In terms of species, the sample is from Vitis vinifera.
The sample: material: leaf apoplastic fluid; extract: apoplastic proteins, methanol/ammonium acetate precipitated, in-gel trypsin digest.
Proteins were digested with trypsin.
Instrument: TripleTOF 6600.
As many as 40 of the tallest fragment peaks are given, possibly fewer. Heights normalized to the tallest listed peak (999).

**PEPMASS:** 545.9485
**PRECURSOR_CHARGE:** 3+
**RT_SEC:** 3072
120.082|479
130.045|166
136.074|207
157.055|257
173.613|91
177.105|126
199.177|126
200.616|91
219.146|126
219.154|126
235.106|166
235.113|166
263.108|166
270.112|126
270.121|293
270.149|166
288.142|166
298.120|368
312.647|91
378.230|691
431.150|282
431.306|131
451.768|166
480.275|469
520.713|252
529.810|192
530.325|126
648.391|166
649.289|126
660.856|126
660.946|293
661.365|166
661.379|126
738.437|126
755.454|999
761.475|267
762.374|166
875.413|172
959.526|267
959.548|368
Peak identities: 120.082 = immonium F | 288.142 = a2+ | 298.120 = b2-H2O+ | 378.230 = y6++ | 431.150 = b3+ | 451.768 = y7++ | 480.275 = y8++ | 529.810 = y9++ | 660.856 = y11++ | 661.365 = y11++ isotope | 738.437 = y6-NH3+ | 755.454 = y6+ | 959.548 = y8+
Peptide call: [Acetyl]-SWDFVGFPQQVKR - 0.90
Modified residues: acetylation on the N-terminus | Elemental formula: C77H110N20O20 | Calculated mass: 1634.8205 Da | Backbone bonds with an ion: 6 of 12 | Observed mass: 1634.824 Da